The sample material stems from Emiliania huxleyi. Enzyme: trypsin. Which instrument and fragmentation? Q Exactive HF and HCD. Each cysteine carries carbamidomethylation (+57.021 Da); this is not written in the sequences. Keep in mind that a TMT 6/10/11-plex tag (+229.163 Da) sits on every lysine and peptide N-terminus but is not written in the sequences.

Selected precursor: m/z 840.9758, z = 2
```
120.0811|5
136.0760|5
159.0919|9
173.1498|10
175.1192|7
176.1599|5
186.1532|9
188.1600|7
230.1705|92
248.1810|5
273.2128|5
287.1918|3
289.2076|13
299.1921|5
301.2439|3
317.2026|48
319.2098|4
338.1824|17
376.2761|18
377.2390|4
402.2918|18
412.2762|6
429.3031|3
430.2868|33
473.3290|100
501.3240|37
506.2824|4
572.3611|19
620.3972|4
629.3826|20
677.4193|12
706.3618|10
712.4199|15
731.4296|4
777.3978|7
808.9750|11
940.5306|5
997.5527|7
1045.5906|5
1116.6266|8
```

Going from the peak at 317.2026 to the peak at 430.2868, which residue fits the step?
The gap is 113.0842, which matches leucine or isoleucine (L/I), residue mass 113.0841.

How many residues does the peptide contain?
Length: 12 residues.

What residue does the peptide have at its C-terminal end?
That is lysine (K).

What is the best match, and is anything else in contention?
SIAAGM(ox)VEGFPK - firm, 99%

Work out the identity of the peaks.
120.08 is imm(F); 230.17 is intact tag; 289.21 is a1; 317.20 is b1; 376.28 is y1; 402.29 is a2; 412.28 is b2-H2O; 430.29 is b2; 473.33 is y2; 501.32 is b3; 572.36 is b4; 620.40 is y3; 629.38 is b5; 677.42 is y4; 712.42 is b6-CH4SO; 808.98 is p-CH4SO++; 940.53 is b8-CH4SO; 997.55 is b9-CH4SO; 1045.59 is y8-CH4SO; 1116.63 is y9-CH4SO

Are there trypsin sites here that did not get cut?
No, none.

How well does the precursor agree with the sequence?
The theoretical m/z is 840.9734, which gives an error of +2.9 ppm.

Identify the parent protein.
ABC transporter domain-containing protein (EMIHUDRAFT_437166, R1DEZ0), residues 449 to 460; number of other genes with the same peptide: 1.

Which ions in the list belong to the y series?
y1, y2, y3 and y4.